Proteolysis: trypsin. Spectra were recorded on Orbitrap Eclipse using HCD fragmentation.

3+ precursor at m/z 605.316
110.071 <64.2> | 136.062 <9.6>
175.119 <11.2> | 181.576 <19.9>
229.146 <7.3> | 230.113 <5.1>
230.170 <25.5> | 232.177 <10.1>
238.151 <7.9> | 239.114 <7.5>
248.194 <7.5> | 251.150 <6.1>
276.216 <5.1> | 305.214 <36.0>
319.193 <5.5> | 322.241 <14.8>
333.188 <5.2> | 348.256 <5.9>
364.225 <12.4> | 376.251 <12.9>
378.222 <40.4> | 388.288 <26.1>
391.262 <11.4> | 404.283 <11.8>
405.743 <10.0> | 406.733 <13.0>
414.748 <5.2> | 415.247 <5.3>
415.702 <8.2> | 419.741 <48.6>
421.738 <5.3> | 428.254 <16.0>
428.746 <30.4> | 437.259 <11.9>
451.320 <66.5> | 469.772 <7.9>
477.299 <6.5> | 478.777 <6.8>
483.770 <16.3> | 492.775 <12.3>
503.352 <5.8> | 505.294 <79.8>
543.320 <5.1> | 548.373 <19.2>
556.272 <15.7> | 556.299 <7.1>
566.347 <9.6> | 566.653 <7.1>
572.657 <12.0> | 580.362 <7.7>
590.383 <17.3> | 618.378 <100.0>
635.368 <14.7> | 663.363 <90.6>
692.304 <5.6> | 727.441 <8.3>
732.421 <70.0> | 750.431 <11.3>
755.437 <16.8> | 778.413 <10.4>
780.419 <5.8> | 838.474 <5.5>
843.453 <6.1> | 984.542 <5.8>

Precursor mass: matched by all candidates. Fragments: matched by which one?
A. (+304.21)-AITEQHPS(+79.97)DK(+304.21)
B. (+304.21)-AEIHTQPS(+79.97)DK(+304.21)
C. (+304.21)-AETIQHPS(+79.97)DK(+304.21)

B

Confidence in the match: 98%
Identified fragments: 451.320 is y1, 566.347 is y2, 415.702 is y4²⁺, 376.251 is b1, 505.294 is b2, 618.378 is b3, 755.437 is b4, 378.222 is b4²⁺, 428.746 is b5²⁺, 984.542 is b6, 492.775 is b6²⁺, 635.368 is y3-H3PO4, 732.421 is y4-H3PO4, 838.474 is b5-H2O, 419.741 is b5-H2O²⁺, 483.770 is b6-H2O²⁺, 348.256 is a1, 477.299 is a2, 590.383 is a3, 727.441 is a4, 572.657 is parent-H3PO4³⁺, 230.113 is internal TQ, 239.114 is internal HT, 251.150 is internal IH, 110.071 is imm H, 305.214 is cleaved tag